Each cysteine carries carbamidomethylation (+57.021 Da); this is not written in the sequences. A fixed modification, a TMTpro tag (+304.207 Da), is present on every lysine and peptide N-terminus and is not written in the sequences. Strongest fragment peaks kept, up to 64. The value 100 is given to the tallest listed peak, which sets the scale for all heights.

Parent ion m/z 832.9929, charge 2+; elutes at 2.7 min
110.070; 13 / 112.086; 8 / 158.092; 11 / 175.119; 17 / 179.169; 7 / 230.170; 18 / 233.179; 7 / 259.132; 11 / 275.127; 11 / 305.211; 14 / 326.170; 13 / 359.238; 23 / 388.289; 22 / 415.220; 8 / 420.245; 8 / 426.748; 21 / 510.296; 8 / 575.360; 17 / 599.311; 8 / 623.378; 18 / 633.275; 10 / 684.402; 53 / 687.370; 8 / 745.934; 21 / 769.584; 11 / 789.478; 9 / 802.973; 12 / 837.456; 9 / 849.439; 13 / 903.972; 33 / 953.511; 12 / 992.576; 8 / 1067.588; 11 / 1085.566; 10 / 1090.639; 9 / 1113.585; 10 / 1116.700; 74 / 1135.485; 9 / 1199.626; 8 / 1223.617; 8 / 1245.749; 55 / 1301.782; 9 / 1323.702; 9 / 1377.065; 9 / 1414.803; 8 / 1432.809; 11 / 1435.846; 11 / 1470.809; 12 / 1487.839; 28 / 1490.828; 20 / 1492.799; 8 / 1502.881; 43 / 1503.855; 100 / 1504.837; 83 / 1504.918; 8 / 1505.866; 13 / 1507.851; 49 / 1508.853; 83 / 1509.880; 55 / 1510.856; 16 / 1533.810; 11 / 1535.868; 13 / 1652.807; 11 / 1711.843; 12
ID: DEKPVEAIR
Certainty: fairly high
Precursor mass error: -2.5 ppm; Share of listed intensity explained: 25%; Protein: DnaJ homolog subfamily C member 3 (DNAJC3, Q13217); Observed mass: 1663.971 Da
Matched peaks: 112.086 -> imm(R-NH3) | 158.092 -> y1-NH3 | 175.119 -> y1 | 305.211 -> intact tag | 326.170 -> internal PVE | 359.238 -> y3 | 420.245 -> b1 | 623.378 -> y8++ | 684.402 -> y6 | 745.934 -> b8++ | 1116.700 -> y7 | 1245.749 -> y8

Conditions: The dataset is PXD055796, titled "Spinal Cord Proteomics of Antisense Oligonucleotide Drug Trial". Organism(s): Homo sapiens. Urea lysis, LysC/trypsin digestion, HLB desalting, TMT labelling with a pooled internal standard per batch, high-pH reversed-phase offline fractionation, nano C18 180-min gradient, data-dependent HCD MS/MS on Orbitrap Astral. Experimental condition: run type: fraction series; material: spinal cord tissue; extract: high-pH reversed-phase peptide fraction; fraction: 62. Protein cleavage by trypsin. Instrument: Orbitrap Astral; fragmentation: HCD.